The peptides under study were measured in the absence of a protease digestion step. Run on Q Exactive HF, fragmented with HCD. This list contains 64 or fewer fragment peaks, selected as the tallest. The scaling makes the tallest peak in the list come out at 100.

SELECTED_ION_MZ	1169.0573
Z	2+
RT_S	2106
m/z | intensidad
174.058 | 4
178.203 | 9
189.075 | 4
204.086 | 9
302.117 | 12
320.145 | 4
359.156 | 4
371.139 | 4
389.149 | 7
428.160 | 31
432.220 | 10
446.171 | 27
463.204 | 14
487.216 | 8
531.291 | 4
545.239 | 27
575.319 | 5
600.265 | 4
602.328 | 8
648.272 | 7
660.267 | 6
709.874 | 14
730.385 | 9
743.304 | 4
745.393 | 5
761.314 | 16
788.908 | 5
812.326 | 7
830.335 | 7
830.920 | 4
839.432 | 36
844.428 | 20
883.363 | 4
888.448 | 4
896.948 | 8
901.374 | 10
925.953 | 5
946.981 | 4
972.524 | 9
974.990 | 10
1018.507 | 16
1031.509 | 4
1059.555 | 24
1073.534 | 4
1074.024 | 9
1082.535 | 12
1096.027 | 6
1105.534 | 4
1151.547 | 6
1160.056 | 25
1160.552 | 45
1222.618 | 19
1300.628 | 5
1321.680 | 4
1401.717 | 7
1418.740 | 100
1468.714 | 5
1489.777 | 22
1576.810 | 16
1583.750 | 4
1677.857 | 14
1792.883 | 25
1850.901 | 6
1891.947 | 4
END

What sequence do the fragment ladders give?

The precursor ion (m/z 1169.0573, charge 2+) has a neutral mass of 2336.100 Da.

The y ions, taken from the C-terminus, build up from water plus a proton (19.018):
y(n) 432.220: +413.202 = residues left unassigned
y(n) 531.291: +99.071 = V
y(n) 602.328: +71.037 = A
y(n) 730.385: +128.057 = a gap consistent with Q, or A + G
y(n) 844.428: +114.043 = N
y(n) 972.524: +128.096 = K
y(n) 1059.555: +87.031 = S
y(n) 1222.618: +163.063 = Y
y(n) 1321.680: +99.062 = V
y(n) 1418.740: +97.060 = P
y(n) 1489.777: +71.037 = A
y(n) 1576.810: +87.033 = S
y(n) 1677.857: +101.047 = T
y(n) 1792.883: +115.026 = D
y(n) 1891.947: +99.064 = V
Step from the final y ion to the whole peptide (MH+): 445.16 = residues left unassigned

For the b series, read from the N-terminus and start from a proton (1.007):
b1 174.058: +173.051 = M with the terminal +42.01
b2 302.117: +128.059 = Q
b3 389.149: +87.032 = S
b4 446.171: +57.022 = G
b5 545.239: +99.068 = V
b6 660.267: +115.028 = D
b7 761.314: +101.047 = T

Result: (ac)-MQSGVDTSAPVYSKN<128.057>AV<413.202>, incomplete where a mass is shown.

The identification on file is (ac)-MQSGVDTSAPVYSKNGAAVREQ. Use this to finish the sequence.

The gap of 128.057 is GA, calculated 128.059.
The gap of 413.202 is REQ, calculated 413.202.
Total: 2336.107 Da calculated, 2336.100 Da from the precursor.

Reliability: 99%
Fragment matches:
ion	m/z
y3+ +REQ	432.220
y4+ +V	531.291
y5+ +A	602.328
y7+ +GA	730.385
y8+ +N	844.428
y9+ +K	972.524
y10+ +S	1059.555
y11+ +Y	1222.618
y12+ +V	1321.680
y13+ +P	1418.740
y13++	709.874
y14+ +A	1489.777
y14++	745.393
y15+ +S	1576.810
y15++	788.908
y16+ +T	1677.857
y16++	839.432
y17+ +D	1792.883
y17++	896.948
y18+ +V	1891.947
y19++ +G	974.990
y20++ +S	1018.507
y21++ +Q	1082.535
b1+ +(ac)-M	174.058
b2+ +Q	302.117
b3+ +S	389.149
b4+ +G	446.171
b5+ +V	545.239
b6+ +D	660.267
b7+ +T	761.314
b20++	1031.509
b21++ +E	1096.027
y13-NH3+	1401.717
y16-NH3++	830.920
y21-H2O++	1073.534
y21-NH3++	1074.024
b3-H2O+	371.139
b4-H2O+	428.160
b7-H2O+	743.304
b8-H2O+	830.335
b9-H2O+	901.374
precursor-H2O++	1160.056
precursor-NH3++	1160.552
internal SGVD	359.156
internal PVYSK	575.319